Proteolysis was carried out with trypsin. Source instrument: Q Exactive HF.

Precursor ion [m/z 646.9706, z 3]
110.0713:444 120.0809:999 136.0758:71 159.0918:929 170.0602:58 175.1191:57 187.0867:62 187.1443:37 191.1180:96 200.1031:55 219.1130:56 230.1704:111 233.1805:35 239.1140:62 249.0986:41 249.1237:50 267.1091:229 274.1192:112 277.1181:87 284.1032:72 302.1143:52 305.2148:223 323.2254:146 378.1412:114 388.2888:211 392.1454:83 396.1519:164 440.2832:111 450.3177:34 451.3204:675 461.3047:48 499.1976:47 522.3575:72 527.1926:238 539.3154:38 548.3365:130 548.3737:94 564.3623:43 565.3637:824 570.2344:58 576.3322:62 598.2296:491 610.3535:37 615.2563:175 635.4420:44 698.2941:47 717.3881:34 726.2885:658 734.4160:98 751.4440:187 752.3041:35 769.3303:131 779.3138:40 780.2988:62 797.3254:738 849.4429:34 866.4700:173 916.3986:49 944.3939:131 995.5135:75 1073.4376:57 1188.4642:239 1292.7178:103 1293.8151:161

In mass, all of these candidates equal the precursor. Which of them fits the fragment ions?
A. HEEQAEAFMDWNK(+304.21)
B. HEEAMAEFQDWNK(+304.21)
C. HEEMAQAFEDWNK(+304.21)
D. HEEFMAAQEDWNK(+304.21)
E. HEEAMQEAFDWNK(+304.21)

Candidate C. b and y ion matches: 8 for A, 9 for B, 14 for C, 10 for D and 10 for E.

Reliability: 99%
Interpreted peaks:
451.32: y1
565.36: y2
751.44: y3
866.47: y4
995.51: y5
267.11: b2
396.15: b3
527.19: b4
598.23: b5
726.29: b6
797.33: b7
944.39: b8
1073.44: b9
1188.46: b10
548.34: y2-NH3
734.42: y3-NH3
849.44: y4-NH3
249.10: b2-H2O
378.14: b3-H2O
779.31: b7-H2O
780.30: b7-NH3
239.11: a2
499.20: a4
570.23: a5
698.29: a6
769.33: a7
916.40: a8
191.12: internal-AF-CO
200.10: internal-AQ
219.11: internal-AF
249.12: internal-FE-CO
274.12: internal-DW-CO
277.12: internal-FE
302.11: internal-DW
392.15: internal-FED
110.07: immonium H
120.08: immonium F
159.09: immonium W
305.21: intact tag